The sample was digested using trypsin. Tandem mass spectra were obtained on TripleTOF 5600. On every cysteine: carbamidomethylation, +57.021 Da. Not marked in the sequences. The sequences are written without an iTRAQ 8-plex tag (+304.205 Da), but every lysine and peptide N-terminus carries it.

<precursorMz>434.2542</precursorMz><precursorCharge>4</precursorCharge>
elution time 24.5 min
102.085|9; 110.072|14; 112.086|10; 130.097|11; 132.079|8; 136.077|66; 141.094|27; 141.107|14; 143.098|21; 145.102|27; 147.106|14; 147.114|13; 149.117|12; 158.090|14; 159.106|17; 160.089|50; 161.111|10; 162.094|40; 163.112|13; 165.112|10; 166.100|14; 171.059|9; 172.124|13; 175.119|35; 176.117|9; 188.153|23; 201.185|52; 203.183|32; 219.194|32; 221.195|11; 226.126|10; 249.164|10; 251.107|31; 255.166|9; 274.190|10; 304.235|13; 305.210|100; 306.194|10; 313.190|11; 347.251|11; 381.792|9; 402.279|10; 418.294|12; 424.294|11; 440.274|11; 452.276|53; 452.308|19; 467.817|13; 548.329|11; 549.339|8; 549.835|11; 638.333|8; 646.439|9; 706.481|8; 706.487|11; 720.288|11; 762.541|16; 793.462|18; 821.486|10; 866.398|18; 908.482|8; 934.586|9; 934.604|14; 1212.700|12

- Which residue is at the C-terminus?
  The residue is arginine (R).

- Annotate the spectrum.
  y1	175.119
y2	274.190
y3	706.487
y5	934.604
y6^2	549.339
b1	452.276
y1-NH3	158.090
a1	424.294
imm R-NH3	112.086
imm Y	136.077
y6^2 13C	549.835

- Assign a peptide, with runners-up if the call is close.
  FANYIDKVR (high)

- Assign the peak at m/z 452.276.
  The peak at m/z 452.276 belongs to b1, i.e. the first residue (F), charge 1+.

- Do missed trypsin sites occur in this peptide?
  After K7; 1 in total.